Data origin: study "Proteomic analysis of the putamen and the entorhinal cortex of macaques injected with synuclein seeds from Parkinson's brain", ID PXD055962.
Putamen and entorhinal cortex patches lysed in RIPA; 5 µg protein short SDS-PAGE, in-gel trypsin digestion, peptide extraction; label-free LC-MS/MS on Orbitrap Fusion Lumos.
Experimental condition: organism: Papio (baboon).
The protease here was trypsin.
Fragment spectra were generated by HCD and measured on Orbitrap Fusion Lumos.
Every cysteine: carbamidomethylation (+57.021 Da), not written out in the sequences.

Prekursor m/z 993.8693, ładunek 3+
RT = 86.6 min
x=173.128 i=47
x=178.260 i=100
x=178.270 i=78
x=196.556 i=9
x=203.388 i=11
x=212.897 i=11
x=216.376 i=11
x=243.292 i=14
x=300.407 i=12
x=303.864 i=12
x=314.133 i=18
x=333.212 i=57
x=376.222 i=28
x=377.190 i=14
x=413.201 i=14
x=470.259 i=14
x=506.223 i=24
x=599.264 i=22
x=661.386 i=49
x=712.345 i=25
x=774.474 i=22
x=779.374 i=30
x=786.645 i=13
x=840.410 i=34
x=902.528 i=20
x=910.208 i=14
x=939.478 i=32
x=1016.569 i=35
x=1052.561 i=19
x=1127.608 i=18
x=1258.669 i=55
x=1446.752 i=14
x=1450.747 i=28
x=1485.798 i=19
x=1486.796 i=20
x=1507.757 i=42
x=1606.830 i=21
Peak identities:
173.13  a2
314.13  PDT internal
333.21  y3
413.20  b4
470.26  ELQV internal
599.26  PDTVGE internal
661.39  y6
774.47  y7
902.53  y8
1016.57  y9
1127.61  y10-17
1258.67  y11
1485.80  y13
1486.80  y13 iso1
Peptide call: SIPDTVGELQVIELNLNQNQISQISVK (prob. 0.90)
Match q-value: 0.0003
Source protein: Leucine-rich repeat-containing protein 57 (LRRC57, A0A096N5I0)
Position in protein: 145-171
Measured neutral mass: 2978.586 Da
Order taken from the database: S1-D4, T5-L14, N15-L16, N17-Q18, S22-I24, S25-K27